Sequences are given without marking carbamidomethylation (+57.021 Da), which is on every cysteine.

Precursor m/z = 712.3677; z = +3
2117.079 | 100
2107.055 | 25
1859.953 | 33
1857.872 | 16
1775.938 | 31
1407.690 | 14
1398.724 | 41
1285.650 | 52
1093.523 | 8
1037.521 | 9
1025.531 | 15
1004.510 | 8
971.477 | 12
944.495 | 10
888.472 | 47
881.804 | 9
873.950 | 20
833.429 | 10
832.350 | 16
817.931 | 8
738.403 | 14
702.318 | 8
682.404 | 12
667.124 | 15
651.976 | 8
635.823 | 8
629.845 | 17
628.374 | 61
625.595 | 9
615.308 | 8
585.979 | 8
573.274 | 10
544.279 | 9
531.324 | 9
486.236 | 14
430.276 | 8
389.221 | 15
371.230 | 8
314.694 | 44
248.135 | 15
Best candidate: QFINSFLPYHPTDSVEIK
Reliability: 0.90
Modifications: none | Chemical formula: C100H147N23O29 | Error: +3.6 ppm | Share of listed intensity explained: 37% | Protein match: Saccharopine dehydrogenase, NADP-dependent (SAMN05444388_101580, A0A1M5GVA2) | Position in protein: 283-300 | Species: Flavobacterium johnsoniae
Annotated peaks:
y3-H2O 371.23
b3 389.22
b4-NH3 486.24
b5-NH3 573.27
b10-H2O^2 615.31
b7-NH3 833.43
y15^2 873.95
y8 888.47
y9 1025.53
y11 1285.65
y12 1398.72
b16-H2O 1857.87
y16 1859.95

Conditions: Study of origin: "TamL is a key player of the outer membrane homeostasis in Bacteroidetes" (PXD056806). Sample source (organism): Flavobacterium johnsoniae. Conditions of this sample: medium: CYE medium. Cleaved with trypsin. Spectrometer: timsTOF Pro.